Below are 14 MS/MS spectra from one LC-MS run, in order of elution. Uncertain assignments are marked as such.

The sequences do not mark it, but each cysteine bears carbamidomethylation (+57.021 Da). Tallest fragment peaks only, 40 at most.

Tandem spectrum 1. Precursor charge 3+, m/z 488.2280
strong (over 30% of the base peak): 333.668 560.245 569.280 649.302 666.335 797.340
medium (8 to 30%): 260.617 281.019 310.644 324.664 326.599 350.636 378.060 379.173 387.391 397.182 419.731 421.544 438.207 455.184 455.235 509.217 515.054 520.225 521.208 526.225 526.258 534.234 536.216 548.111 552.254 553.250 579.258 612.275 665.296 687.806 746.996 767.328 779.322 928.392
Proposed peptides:
1. AESHTVGDPNGNHK	70%
Precursor neutral mass: 1461.662 Da
Fragment annotation: y6-NH3 649.302; y5 569.280; b8 797.340; y6++ 333.668; y6 666.335; int(PNGNH) 520.225; b5 526.225; y4 455.235; y4-NH3 438.207; int(ESHT) 455.184; y5-NH3 552.254; y13-NH3++ 687.806

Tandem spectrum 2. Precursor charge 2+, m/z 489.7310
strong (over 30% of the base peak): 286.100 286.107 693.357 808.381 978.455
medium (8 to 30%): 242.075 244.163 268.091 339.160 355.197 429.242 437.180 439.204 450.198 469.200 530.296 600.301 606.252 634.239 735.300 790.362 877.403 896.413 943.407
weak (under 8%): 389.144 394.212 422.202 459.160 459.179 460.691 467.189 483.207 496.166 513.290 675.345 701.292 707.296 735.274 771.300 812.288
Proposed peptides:
1. TS[-18.0106]DYTGQPK	80%
2. TSD[-18.0106]YTGQPK	5%
The fragments leave the site open.
Species: Caulobacter vibrioides
Precursor neutral mass: 977.447 Da
Fragment annotation for the first candidate: y6 693.357; parent 978.455; b3 286.100; y7 808.381; y4 429.242; y5 530.296; int(YTGQ) 450.198; y2 244.163; y8 877.403; y8++ 439.204; y7-H2O 790.362; b3-H2O 268.091; b7 735.300; y3-NH3 355.197; y6-H2O 675.345; a7 707.296

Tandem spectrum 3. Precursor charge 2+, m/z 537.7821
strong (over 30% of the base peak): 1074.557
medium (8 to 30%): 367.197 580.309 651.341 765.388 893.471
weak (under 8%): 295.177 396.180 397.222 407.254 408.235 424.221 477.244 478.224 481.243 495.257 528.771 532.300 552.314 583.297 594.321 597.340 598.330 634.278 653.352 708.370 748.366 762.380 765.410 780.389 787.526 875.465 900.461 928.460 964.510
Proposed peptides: unidentified
Precursor neutral mass: 1073.550 Da

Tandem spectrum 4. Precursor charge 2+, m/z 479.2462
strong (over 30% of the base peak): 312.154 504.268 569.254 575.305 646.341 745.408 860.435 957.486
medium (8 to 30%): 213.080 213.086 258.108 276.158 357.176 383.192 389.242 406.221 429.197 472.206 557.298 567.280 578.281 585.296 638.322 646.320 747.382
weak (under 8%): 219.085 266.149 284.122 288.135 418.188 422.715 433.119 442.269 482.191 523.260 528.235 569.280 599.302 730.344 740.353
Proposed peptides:
1. PDVAADIEK	99%
Molecular formula: C41H68N10O16
Monoisotopic mass: 956.4815 Da
Species: Caulobacter vibrioides
Precursor neutral mass: 956.478 Da
Fragment annotation: y8 860.435; y7 745.408; y6 646.341; parent 957.486; y5 575.305; b6 569.254; b3 312.154; y4 504.268; b2 213.086; y3 389.242; int(DVAA) 357.176; b4 383.192; int(AAD) 258.108; int(ADIE) 429.197; y5-H2O 557.298; y2 276.158

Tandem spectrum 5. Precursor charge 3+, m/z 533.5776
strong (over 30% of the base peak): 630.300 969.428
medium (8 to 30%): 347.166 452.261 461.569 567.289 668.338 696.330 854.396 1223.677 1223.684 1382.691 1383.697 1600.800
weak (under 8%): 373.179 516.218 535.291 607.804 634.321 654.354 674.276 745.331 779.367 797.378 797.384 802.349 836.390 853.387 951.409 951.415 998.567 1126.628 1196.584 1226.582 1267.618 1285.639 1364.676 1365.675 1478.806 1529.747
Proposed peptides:
1. [-18.0106]-EALRDETGDPWDGR	60%
Precursor neutral mass: 1597.711 Da
Fragment annotation: y5 630.300; b9 969.428; b6 696.330; b5 567.289; y3 347.166; b4 452.261; b8 854.396; a6 668.338; b7-H2O 779.367; b7 797.378; y7 802.349; b8-H2O 836.390; b9-H2O 951.415; y4-NH3 516.218; y6 745.331

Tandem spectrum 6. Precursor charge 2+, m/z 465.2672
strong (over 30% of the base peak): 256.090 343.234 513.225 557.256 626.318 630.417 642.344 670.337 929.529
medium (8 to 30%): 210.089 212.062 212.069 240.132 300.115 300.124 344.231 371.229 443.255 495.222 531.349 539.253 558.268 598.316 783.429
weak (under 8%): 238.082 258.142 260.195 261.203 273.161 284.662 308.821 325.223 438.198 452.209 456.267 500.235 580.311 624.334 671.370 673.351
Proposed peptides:
1. T[-18.0106]TDVTGIIK	35%
2. TT[-18.0106]DVTGIIK	35%
3. TTD[-18.0106]VTGIIK	15%
The fragments leave the site open.
Species: Caulobacter vibrioides
Precursor neutral mass: 928.520 Da
Fragment annotation for the first candidate: b7 670.337; y6 630.417; b6 557.256; parent 929.529; a7 642.344; int(VTGI) 371.229; y5 531.349; b3 300.115; b8 783.429; int(VTG-H2O) 240.132; b6-H2O 539.253; int(VTG) 258.142; b5 500.235; y2 260.195; parent-H2O++ 456.267

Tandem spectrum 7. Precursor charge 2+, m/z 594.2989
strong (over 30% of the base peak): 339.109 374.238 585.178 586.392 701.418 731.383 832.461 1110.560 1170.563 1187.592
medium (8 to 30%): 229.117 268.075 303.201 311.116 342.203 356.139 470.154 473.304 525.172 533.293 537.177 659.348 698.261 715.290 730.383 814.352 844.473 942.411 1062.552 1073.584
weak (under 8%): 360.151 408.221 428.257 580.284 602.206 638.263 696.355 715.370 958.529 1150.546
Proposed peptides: none found
Precursor neutral mass: 1186.583 Da

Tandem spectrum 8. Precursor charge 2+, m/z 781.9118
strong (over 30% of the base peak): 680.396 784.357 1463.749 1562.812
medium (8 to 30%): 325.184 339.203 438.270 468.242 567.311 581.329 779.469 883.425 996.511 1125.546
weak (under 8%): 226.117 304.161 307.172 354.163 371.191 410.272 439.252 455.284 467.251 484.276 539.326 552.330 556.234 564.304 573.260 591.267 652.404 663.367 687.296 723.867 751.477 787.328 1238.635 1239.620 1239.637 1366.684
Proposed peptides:
1. VPQLEIVPNS[-18.0106]AEER	55%
2. VPQLEIVPNSAE[-18.0106]ER	30%
The fragments leave the site open.
Species: Bos taurus
Precursor neutral mass: 1561.809 Da
Fragment annotation for the first candidate: parent 1562.812; y7 784.357; b6 680.396; y13 1463.749; y8 883.425; b5 567.311; b7 779.469; int(PQLEI) 581.329; y10 1125.546; y9 996.511; b4 438.270; int(PQLE) 468.242; b3 325.184; int(PQL) 339.203; a6 652.404; int(PQ) 226.117; y12 1366.684; int(QLE) 371.191; int(EIVP) 439.252; y2 304.161; a4 410.272; y5-NH3 556.234; int(LEIV) 455.284; b6-NH3 663.367; y5 573.260; y13-NH3++ 723.867; y11 1238.635; b3-H2O 307.172; int(QLEI) 484.276

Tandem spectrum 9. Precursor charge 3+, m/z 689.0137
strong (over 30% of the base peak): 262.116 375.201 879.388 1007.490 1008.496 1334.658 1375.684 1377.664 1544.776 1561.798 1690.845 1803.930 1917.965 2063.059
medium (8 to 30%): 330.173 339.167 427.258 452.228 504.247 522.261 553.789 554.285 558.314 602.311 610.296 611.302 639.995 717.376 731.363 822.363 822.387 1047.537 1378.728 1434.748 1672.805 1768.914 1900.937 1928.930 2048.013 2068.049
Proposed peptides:
1. FNLEQVEVVKGPDSAYGGR	99%
Molecular formula: C91H141N25O30
Monoisotopic mass: 2064.0276 Da
Species: Caulobacter vibrioides
Precursor neutral mass: 2064.019 Da
Fragment annotation: y17 1803.930; y16 1690.845; y15 1561.798; y13 1334.658; y9 879.388; b2 262.116; y18 1917.965; y10 1007.490; b3 375.201; y15-NH3 1544.776; y14++ 717.376; b4 504.247; y8 822.363; y11++ iso1 554.285; b6 731.363; y11++ 553.789; y18-NH3 1900.937; int(VEVV) 427.258; y18+++ 639.995; y6 610.296; y4 452.228; y16-H2O 1672.805

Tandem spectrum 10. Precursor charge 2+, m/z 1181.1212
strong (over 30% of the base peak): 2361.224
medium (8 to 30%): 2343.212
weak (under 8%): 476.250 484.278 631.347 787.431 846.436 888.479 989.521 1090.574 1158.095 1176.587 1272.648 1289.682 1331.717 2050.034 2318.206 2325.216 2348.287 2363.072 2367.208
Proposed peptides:
1. TPITAFNTTT[-18.0106]GAITTTPTISDVR	15%
2. TPITAFNTT[-18.0106]TGAITTTPTISDVR	15%
The fragments leave the site open.
Precursor neutral mass: 2360.228 Da
Fragment annotation for the first candidate: parent 2361.224; y7 787.431; y10 1090.574; y8 888.479; b6 631.347; b5 484.278; y20 2050.034; y9 989.521; y13 1331.717; y4 476.250; b8 846.436

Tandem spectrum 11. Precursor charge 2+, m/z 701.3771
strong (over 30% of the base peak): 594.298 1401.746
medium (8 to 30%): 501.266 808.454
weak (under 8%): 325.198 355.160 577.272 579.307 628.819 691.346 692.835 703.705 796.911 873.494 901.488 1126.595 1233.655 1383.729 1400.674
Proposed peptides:
1. PARPGDPPLPGAEK	90%
Molecular formula: C62H100N18O19
Monoisotopic mass: 1400.7412 Da
Species: Caulobacter vibrioides
Precursor neutral mass: 1400.740 Da
Fragment annotation: parent 1401.746; b6 594.298; y8 808.454; y5 501.266; b9 901.488; a9 873.494; int(PGAE) 355.160; b6-NH3 577.272; b3 325.198; y12 1233.655; b7 691.346; b12 1126.595

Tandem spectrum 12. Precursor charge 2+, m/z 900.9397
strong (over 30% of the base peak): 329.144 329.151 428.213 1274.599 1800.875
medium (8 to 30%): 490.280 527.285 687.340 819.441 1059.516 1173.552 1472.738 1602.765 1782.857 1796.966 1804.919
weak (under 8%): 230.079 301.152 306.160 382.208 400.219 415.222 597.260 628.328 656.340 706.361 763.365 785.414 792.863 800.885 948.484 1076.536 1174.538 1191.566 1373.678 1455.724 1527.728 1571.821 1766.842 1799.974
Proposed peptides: no peptide assigned
Precursor neutral mass: 1799.865 Da

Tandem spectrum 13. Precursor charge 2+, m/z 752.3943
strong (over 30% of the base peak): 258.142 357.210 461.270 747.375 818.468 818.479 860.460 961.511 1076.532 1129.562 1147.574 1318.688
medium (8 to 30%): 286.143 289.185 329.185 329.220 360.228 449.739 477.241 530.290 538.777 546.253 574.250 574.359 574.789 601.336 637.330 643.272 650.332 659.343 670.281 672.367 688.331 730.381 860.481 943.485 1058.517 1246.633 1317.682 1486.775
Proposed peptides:
1. SVAVADTLS[-18.0106]FLNER	50%
2. SVAVADTLSFLNE[-18.0106]R	35%
The fragments leave the site open.
Species: Caulobacter vibrioides
Precursor neutral mass: 1502.774 Da
Fragment annotation for the first candidate: b3 258.142; y10 1147.574; y9 1076.532; y6 747.375; y8 961.511; y7 860.460; y10-H2O 1129.562; b4 357.210; y9-H2O 1058.517; a4 329.220; y8-H2O 943.485; y12-H2O++ 650.332; y12++ 659.343; y9++ 538.777; y11 1246.633; y12 1317.682

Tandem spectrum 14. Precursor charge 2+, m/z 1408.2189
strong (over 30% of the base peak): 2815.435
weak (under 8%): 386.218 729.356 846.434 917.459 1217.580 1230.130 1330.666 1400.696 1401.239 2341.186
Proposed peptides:
1. FIVN[+0.9840]GSNINQEIPGSLTLAQFNANPR	50%
Precursor neutral mass: 2814.423 Da
Fragment annotation: parent 2815.435; y22 2341.186; b8 846.434; b12 1330.666; y8 917.459; b11 1217.580; y3 386.218

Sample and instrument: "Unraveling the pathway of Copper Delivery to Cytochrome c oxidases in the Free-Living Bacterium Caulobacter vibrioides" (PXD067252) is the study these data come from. This sample is of Caulobacter vibrioides NA1000 origin. Sample details: strain: NA1000; material: whole cells. Digestion: trypsin. Note that the instrument was timsTOF Pro.